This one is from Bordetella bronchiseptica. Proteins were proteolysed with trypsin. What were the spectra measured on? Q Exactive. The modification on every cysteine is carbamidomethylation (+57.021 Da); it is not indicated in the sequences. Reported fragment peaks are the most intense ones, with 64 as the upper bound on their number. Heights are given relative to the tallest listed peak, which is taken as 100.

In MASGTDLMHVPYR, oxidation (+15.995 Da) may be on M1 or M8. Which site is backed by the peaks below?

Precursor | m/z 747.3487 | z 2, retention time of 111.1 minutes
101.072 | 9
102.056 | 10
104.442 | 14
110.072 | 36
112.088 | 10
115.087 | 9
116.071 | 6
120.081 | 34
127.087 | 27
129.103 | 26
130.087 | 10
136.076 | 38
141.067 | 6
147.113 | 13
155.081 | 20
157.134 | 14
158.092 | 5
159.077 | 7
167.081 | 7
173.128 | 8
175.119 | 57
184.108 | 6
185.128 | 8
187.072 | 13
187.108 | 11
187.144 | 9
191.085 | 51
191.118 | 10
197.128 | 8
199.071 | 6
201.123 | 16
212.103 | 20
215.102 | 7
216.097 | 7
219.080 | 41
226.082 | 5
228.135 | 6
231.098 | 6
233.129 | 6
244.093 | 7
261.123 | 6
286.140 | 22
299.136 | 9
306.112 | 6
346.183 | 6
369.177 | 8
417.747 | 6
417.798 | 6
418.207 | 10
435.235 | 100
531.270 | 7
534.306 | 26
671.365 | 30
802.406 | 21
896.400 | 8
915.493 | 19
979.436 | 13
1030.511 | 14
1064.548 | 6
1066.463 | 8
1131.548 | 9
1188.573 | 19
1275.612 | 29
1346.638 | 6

The peptide is M(ox)ASGTDLMHVPYR; the site is M1. The observation of b2 at 219.080, y6 at 802.406 and y11 at 1275.612 is consistent with M1 and inconsistent with M8.

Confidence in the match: firm
Peak assignments: 435.24 (y3), 175.12 (y1), 191.09 (a2), 219.08 (b2), 136.08 (Imm-Y), 110.07 (Imm-H), 671.37 (y5), 1275.61 (y11), 534.31 (y4), 802.41 (y6), 155.08 (b2-CH4SO), 915.49 (y7), 1188.57 (y10), 1030.51 (y8), 418.21 (y3-NH3), 112.09 (Imm-R-NH3), 1131.55 (y9), 299.14 (b4-CH4SO), 197.13 (int(VP)), 216.10 (int(ASG)), 159.08 (int(AS)), 261.12 (int(PY)), 1346.64 (y12), 306.11 (b3), 233.13 (int(PY-CO)), 141.07 (int(AS-H2O)), 158.09 (y1-NH3)